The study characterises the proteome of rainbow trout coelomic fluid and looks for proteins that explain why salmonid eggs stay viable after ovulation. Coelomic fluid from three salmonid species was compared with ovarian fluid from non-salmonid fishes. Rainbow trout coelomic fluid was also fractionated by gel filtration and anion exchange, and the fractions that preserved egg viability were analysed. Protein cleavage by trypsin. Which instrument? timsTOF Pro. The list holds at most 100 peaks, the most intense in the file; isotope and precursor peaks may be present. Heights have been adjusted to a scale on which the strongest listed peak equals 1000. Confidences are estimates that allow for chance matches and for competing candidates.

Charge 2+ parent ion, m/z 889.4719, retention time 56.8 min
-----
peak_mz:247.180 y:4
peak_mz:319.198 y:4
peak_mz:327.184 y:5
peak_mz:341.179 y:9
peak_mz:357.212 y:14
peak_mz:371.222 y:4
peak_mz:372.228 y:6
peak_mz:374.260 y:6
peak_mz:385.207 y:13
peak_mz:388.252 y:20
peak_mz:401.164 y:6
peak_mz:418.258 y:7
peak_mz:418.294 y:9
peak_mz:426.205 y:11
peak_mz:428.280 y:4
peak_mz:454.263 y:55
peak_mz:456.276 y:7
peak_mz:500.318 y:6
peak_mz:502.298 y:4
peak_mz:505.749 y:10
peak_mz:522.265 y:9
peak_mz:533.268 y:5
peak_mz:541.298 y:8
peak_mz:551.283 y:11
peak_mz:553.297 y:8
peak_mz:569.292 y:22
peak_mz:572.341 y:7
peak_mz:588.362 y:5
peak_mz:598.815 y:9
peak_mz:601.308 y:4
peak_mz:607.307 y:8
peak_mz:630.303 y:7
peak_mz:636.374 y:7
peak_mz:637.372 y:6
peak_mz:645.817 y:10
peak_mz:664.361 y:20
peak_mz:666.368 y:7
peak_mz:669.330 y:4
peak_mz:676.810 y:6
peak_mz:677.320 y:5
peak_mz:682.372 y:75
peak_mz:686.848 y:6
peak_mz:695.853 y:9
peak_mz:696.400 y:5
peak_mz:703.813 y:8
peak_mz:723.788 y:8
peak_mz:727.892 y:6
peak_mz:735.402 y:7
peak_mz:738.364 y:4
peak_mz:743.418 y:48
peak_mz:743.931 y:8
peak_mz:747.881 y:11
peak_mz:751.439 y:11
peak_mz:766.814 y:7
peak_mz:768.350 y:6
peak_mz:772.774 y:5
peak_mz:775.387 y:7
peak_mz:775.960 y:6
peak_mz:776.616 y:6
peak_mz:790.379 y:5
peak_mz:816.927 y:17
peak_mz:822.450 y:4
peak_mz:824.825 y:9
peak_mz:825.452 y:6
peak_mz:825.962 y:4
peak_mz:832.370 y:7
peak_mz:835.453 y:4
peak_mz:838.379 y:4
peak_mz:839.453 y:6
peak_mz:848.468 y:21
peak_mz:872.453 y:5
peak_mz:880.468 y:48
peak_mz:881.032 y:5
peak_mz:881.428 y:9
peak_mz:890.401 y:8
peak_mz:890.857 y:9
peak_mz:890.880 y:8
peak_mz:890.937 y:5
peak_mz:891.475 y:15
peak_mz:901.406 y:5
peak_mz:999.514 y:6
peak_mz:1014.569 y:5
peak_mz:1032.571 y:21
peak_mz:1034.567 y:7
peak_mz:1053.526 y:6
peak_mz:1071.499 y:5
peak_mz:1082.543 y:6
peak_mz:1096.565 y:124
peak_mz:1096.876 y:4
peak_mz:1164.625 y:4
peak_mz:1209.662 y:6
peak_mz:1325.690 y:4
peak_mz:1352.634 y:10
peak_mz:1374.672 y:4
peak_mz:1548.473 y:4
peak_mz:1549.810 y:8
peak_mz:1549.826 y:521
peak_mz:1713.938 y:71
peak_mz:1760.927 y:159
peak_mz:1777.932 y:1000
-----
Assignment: EVPKDIPM[+15.9949]TYSLQLK, 90%
Theoretical neutral mass: 1776.9332 Da
Mass error: -2.2 ppm
Backbone bonds with an ion: 8 of 14
Source protein: Alpha-2-macroglobulin-like protein 1 (A0A8C2I1S8)
Location: 1401-1415
Observed mass: 1776.929 Da
Residues whose order the peaks leave open: E1-V2, P3-K4, M8-T9, S11-L12, Q13-K15
Interpreted peaks: 388.25: y3; 588.36: y5; 751.44: y6; 999.51: y8; 1096.57: y9; 1209.66: y10; 1549.83: y13; 454.26: b4; 569.29: b5; 682.37: b6; 695.85: b12++; 371.22: y3-NH3; 835.45: y7-NH3; 1032.57: y9-CH4SO; 551.28: b5-H2O; 664.36: b6-H2O; 505.75: b9-NH3++; 630.30: b11-H2O++; 686.85: b12-H2O++; 541.30: a5; 880.47: p-H2O++; 1777.93: p; 341.18: internal PKD; 357.21: internal KDI